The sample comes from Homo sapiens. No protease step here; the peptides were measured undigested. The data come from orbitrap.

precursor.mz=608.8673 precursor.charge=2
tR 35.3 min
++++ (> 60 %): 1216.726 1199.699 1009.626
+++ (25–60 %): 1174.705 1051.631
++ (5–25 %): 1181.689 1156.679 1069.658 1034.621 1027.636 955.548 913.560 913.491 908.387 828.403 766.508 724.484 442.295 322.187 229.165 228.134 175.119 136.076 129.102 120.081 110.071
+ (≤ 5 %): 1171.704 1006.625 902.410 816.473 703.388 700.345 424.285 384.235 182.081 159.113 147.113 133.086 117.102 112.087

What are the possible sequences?
VQRILRERF [almost certain, 99%]

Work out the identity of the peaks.
322.187  y2+
228.134  b2+
384.235  b3+
766.508  b6+
703.388  y5-NH3+
816.473  y6-NH3+
1034.621  b8-NH3+
1216.726  precursor+
112.087  immonium R-NH3
120.081  immonium F

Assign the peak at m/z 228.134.
Assignment for m/z 228.134: b2+, i.e. the first 2 residues (VQ), charge 1+.

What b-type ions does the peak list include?
b2, b3 and b6.

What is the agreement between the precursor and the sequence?
m/z (calc) = 608.8673; error = 0.0 ppm.